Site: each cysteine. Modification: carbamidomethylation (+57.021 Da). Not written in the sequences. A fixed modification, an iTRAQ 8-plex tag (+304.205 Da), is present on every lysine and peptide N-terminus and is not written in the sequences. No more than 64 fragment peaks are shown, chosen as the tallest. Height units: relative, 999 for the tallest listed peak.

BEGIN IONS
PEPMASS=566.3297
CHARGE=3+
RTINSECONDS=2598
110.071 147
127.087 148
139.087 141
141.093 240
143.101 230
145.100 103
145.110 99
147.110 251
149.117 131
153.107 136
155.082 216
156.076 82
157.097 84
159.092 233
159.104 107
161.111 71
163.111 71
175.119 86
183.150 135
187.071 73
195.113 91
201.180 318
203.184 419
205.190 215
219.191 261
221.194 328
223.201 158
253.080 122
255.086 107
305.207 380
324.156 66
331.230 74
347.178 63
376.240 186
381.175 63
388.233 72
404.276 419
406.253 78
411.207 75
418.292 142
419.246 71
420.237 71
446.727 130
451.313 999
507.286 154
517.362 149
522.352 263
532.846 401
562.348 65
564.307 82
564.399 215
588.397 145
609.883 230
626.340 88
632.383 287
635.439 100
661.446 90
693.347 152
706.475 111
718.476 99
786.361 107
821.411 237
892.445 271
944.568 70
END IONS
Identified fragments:
* 451.313 = y_1
* 522.352 = y_2
* 635.439 = y_3
* 706.475 = y_4
* 376.240 = b_1
* 507.286 = b_2
* 564.307 = b_3
* 693.347 = b_4
* 821.411 = b_5
* 892.445 = b_6
Match: AMGEQAVALAK [0.99]
PTMs: only the fixed ones; Molecular formula: C60[13C]14H129N19[15N]2O21S; Matched intensity: 23%; Backbone bonds with an ion: 10 of 10; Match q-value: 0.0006; Neutral mass: 1695.967 Da

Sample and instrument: Sample origin: Sus scrofa domesticus. Weaned piglets were fed a control diet (1.31% lysine), a lysine-deficient diet (0.83%), or a lysine-deficient diet followed by rescue with the control level, to test whether satellite cells and the mTORC1 pathway mediate lysine-driven muscle growth. Longissimus dorsi muscle from day 28 was analysed by 8-plex iTRAQ proteomics, with the three diet groups multiplexed in each run. The sample: run type: fraction series; strain: Duroc x Landrace x Large White crossbred; material: longissimus dorsi skeletal muscle; multiplexed diets: control (1.31% lysine), lysine deficiency (0.83% lysine), lysine rescue, pooled reference; fraction: 14. The proteins had been digested by trypsin. Instrument: Orbitrap Fusion, HCD.